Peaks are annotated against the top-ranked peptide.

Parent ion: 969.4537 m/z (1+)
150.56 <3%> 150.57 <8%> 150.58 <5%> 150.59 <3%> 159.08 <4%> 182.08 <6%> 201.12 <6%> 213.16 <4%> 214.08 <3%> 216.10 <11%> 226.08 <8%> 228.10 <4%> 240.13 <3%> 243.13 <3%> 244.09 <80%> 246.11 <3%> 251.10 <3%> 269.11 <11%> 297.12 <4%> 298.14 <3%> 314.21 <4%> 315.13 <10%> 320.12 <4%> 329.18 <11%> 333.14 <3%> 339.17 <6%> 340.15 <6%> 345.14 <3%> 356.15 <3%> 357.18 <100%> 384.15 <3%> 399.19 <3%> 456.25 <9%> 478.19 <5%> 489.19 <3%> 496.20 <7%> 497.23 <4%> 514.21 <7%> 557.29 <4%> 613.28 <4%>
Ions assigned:
182.08	y1 +Y
269.11	y2 +S
356.15	y3 +S
514.21	y5 +TG
613.28	y6 +V
244.09	b2 +NE
357.18	b3 +L
456.25	b4 +V
557.29	b5 +T
251.10	y2-H2O
496.20	y5-H2O
216.10	a2
329.18	a3
159.08	internal TG
201.12	internal VT
213.16	internal LV
228.10	internal TGS-H2O
243.13	internal EL
246.11	internal TGS
314.21	internal LVT
333.14	internal TGSS
Peptide call: NELVTGSSY (99%)
Mods: none; Molecular formula: C41H64N10O17; Precursor error: +1.4 ppm; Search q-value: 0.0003; Source protein: Aladin (AAAS, Q9NRG9); Location: 23-31; Species: Homo sapiens; Measured neutral mass: 968.446 Da

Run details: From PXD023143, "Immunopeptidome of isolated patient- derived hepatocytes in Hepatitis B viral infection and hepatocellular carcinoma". The sample was taken from Homo sapiens. Sample details: extract: HLA-I bound peptides (immunoprecipitation). Keep in mind that nobody digested this sample with a protease before measuring it. These are HCD spectra acquired on Orbitrap Fusion Lumos.